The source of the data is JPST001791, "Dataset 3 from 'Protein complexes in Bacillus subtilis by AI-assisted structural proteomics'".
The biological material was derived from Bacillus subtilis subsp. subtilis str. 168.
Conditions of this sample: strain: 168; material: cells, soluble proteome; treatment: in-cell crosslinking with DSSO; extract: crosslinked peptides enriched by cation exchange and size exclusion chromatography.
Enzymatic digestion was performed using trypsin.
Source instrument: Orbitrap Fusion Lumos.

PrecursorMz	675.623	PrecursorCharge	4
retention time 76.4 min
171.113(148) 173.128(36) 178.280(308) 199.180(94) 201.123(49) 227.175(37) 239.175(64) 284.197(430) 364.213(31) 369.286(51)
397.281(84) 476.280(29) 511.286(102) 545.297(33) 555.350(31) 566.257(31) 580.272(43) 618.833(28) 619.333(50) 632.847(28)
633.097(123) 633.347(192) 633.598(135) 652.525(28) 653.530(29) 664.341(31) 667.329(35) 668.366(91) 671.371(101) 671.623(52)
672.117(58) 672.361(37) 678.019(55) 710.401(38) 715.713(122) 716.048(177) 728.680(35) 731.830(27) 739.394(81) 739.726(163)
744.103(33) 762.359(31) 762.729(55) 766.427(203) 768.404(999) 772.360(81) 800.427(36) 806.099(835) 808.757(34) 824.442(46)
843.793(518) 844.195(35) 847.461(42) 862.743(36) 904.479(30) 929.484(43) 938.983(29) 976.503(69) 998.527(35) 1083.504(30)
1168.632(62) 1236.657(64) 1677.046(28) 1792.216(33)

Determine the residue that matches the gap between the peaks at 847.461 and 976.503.
The residue matching the gap of 129.042 is glutamate (E), residue mass 129.043.

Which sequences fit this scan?
GLLISAIRDNDPVVFLEHMKLYR [near certain]

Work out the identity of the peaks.
mz,ion
171.113,b2+
173.128,internal-IS-CO
199.180,internal-LL-CO
201.123,internal-IS
227.175,internal-LL
284.197,b3+
369.286,a4+
397.281,b4+
511.286,y12+++
545.297,y8++
555.350,b6+
618.833,y9++
633.097,y21++++
633.347,b12++
668.366,y10++
671.371,prec-NH3++++
671.623,prec-NH3++++ isotope
678.019,y16+++
710.401,y5+
715.713,y17+++
716.048,y17+++ isotope
739.394,y18+++
739.726,y18+++ isotope
766.427,y12++
768.404,y19+++
806.099,y20+++
843.793,y21+++
847.461,y6+
976.503,y7+
1168.632,b11+
1236.657,y9+